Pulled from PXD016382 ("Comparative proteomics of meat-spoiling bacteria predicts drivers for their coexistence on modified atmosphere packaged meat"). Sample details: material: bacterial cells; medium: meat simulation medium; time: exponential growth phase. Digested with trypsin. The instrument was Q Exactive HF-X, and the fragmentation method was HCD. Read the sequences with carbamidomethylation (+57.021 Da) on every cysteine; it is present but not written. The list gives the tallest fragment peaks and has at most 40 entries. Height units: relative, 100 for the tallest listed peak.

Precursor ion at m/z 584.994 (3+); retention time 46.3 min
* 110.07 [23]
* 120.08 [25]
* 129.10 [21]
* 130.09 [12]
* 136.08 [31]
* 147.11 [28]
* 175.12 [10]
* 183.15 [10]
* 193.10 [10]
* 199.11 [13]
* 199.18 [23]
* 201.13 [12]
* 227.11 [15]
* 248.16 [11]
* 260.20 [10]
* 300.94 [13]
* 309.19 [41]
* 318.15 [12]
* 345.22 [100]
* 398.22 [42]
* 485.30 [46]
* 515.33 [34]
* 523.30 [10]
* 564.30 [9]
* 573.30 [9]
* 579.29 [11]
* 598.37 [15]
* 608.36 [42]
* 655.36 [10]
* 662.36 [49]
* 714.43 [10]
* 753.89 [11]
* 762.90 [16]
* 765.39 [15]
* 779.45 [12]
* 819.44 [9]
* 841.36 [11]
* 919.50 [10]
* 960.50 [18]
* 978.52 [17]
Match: IFHPIPEGSIM(ox)GIPTK (secure, 99%)
Mods: oxidation on M11
Molecular formula: C81H129N19O22S
Explained intensity: 63%
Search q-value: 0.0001
Protein: Coproporphyrinogen III oxidase (hemG, A0A1D2L3L6)
Protein's organism: Brochothrix thermosphacta
Measured neutral mass: 1751.960 Da
Assignments:
110.07: imm. H
120.08: imm. F
129.10: y1-H2O
130.09: y1-NH3
147.11: y1
199.11: PT internal
201.13: SI internal
227.11: PE internal
248.16: y2
318.15: IM(ox)G internal
345.22: y3
398.22: b3
515.33: y5
564.30: y11-H2O++
573.30: y11++
598.37: y6-CH4SO
608.36: b5
662.36: y6
919.50: y9
960.50: b9-H2O
978.52: b9